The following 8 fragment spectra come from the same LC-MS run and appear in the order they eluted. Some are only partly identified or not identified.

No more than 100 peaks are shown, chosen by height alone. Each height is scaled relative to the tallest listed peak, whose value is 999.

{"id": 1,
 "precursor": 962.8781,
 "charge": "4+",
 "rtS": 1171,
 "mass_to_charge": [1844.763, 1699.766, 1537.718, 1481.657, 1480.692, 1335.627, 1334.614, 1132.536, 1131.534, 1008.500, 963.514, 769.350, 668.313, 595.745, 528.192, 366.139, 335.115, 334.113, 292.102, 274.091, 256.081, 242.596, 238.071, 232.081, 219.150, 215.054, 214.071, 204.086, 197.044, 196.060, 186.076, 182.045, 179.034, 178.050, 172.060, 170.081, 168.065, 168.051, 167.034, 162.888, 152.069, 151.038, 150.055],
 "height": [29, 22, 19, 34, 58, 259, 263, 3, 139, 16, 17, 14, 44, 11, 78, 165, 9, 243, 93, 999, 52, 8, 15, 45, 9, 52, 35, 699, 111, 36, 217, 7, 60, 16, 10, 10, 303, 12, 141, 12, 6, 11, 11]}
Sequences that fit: unknown

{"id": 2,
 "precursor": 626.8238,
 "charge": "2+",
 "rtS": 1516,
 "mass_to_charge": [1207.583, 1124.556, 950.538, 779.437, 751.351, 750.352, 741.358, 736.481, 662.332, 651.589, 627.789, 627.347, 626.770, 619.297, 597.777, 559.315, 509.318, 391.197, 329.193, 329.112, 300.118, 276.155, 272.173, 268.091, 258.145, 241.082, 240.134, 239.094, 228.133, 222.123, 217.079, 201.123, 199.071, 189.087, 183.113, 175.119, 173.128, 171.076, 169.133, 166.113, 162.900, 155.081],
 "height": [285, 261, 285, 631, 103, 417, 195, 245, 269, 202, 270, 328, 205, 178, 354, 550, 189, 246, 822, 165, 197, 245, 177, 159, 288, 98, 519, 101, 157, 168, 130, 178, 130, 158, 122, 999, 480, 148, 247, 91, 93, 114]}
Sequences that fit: not identified

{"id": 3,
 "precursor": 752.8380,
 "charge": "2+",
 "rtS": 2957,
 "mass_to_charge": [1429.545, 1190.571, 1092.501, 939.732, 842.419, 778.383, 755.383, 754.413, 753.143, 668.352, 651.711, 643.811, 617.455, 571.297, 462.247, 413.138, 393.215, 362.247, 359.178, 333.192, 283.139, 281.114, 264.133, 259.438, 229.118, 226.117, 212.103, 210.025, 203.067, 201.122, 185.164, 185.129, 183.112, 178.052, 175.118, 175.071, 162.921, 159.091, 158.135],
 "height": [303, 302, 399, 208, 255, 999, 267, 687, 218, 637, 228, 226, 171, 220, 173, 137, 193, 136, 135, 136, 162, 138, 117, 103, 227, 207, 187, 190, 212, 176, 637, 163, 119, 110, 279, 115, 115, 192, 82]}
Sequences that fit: unknown

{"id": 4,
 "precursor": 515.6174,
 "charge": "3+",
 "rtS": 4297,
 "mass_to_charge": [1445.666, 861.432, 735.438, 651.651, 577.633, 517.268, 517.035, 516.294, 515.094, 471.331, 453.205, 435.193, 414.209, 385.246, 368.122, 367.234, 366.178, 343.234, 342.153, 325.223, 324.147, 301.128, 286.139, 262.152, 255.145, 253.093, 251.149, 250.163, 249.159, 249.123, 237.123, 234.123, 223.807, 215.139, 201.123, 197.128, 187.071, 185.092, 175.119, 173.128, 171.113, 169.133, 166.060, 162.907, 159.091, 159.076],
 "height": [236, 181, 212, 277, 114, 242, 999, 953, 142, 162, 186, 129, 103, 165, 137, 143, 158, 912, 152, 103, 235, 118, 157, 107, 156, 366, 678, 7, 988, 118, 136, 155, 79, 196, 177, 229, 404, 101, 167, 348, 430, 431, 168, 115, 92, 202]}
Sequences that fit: unidentified

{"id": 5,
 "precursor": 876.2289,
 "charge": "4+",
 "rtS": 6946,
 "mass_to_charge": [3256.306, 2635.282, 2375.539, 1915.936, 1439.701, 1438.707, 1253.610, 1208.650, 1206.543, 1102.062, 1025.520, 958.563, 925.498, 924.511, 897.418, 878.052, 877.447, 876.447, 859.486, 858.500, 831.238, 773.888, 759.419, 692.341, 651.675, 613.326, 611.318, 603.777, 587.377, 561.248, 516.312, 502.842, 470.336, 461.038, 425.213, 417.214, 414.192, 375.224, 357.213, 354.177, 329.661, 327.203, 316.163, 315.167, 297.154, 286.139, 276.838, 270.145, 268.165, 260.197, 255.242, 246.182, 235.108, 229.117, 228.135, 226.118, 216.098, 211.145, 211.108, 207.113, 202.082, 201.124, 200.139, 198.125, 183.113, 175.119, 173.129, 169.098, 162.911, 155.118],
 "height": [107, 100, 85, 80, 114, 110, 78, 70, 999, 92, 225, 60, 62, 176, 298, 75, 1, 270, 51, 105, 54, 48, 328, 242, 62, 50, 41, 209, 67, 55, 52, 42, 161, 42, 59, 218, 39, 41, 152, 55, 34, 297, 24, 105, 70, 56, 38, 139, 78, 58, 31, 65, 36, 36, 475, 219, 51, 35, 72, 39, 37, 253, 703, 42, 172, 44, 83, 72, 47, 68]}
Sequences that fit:
#1 NLVPQQALVIRDGEKNNINAEEVVVGDLVEVK (confidence 0.60)
#2 other (confidence 0.40)
Ion assignments: y2 (246.182); y3 (375.224); y5 (587.377); y7 (759.419); y8 (858.500); b2 (228.135); b3 (327.203); y3-H2O (357.213); b2-NH3 (211.108); a2 (200.139); int GDL (286.139); int GEK-H2O (297.154); int GEK (315.167); int PQQ (354.177); int PQQA (425.213)

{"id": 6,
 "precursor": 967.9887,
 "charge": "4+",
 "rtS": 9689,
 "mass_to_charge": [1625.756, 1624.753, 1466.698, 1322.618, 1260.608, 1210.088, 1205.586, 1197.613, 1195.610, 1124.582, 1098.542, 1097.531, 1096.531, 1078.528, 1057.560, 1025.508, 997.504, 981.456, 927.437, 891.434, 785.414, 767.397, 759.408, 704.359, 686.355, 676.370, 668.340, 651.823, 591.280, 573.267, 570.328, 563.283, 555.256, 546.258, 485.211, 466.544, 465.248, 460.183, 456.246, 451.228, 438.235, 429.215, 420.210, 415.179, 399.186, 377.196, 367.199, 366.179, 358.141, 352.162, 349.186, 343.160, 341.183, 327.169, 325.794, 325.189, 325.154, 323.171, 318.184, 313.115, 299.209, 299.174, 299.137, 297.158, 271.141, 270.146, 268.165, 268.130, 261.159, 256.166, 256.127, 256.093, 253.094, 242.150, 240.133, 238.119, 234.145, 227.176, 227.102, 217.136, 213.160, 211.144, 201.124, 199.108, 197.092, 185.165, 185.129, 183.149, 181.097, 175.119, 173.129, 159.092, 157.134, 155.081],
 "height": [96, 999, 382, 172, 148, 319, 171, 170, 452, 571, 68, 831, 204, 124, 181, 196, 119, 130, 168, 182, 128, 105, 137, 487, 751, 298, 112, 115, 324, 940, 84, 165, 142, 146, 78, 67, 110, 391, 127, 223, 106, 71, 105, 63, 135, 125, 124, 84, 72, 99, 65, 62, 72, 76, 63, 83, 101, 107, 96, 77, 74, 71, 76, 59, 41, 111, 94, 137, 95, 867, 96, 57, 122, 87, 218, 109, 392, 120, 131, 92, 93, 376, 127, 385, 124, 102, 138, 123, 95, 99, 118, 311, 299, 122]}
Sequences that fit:
#1 AALAGGTTMIIDHVVPEPGTSLISAFNQWREWADSK (confidence 0.60)
#2 other (confidence 0.40)
Ion assignments: y2 (234.145); y4 (420.210); y7 (891.434); y13 (1624.753); y21(2+) (1210.088); b3 (256.166); b22-H2O(2+) (1057.560); int PGT-H2O (238.119); int LAG (242.150); int PGT (256.127); int LAGG (299.174); int PGTS (343.160); int DHV (352.162); int IDH (366.179); int DHVV (451.228); int PGTSL (456.246); int WADS (460.183); int IDHV (465.248); Imm-W (159.092); y13 13C (1625.756)

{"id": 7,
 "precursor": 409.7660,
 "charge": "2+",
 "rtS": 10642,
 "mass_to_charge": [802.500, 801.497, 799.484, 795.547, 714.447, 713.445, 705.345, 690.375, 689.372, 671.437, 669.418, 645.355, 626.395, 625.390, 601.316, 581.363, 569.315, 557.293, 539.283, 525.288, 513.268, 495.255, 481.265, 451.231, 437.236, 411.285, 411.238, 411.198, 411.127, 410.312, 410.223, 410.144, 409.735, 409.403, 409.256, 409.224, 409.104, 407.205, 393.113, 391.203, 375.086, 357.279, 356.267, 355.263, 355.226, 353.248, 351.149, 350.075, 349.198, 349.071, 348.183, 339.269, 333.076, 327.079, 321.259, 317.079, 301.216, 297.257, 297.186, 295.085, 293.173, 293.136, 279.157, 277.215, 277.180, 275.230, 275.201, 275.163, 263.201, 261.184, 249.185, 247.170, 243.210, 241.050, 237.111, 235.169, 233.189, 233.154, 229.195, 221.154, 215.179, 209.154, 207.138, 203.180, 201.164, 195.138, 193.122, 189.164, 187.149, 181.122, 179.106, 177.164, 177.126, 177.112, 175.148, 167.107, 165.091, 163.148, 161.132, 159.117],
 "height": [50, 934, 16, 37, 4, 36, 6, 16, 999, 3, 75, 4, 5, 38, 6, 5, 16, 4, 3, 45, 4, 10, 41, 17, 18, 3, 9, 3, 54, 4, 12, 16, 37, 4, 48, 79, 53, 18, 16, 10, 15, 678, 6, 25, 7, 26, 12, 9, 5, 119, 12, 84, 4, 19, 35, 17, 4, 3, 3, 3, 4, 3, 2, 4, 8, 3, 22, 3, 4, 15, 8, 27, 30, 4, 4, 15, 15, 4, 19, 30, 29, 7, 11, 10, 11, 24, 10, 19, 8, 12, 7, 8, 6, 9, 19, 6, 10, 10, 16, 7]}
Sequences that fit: no peptide assigned

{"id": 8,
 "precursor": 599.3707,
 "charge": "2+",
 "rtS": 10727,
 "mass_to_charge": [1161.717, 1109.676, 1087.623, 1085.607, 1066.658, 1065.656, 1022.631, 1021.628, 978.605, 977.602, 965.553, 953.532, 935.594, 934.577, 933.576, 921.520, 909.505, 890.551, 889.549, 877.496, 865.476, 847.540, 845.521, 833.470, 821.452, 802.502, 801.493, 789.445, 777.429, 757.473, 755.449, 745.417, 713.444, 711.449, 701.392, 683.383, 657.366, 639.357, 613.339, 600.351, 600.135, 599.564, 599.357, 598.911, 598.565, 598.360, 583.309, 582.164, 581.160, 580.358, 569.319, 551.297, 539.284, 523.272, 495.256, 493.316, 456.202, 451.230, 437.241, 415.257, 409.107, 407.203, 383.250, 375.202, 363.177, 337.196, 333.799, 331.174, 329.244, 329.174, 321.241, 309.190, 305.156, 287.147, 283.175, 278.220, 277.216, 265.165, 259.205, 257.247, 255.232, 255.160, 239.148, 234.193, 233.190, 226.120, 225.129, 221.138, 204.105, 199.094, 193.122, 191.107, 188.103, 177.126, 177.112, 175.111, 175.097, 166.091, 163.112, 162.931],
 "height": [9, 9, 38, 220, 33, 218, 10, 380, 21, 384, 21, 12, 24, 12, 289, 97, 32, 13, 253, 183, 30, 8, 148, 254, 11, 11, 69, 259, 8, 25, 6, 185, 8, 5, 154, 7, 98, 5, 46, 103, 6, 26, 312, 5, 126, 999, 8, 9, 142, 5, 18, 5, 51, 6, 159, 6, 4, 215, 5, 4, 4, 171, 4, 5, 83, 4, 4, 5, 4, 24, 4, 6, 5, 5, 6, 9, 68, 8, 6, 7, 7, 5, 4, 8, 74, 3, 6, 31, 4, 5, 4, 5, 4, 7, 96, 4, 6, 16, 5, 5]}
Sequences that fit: no confident match

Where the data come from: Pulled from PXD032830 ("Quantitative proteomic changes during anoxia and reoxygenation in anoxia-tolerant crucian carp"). The study asks how the proteome of the anoxia-tolerant crucian carp responds to anoxia and reoxygenation. Brain, heart and liver from fish kept in normoxia, five days of anoxia, or five days of anoxia plus one day of reoxygenation (six fish per group) were analysed by label-free proteomics. Tissue lysis, acetone precipitation, reduction and alkylation, trypsin digestion, ZipTip C18 cleanup; nano-LC on a 50 cm PepMap C18 column with a Q Exactive, data-dependent top-10 HCD, label-free quantification. Recorded for this sample: organism: Carassius carassius. Proteolysis was carried out with trypsin. For these measurements the instrument was Q Exactive.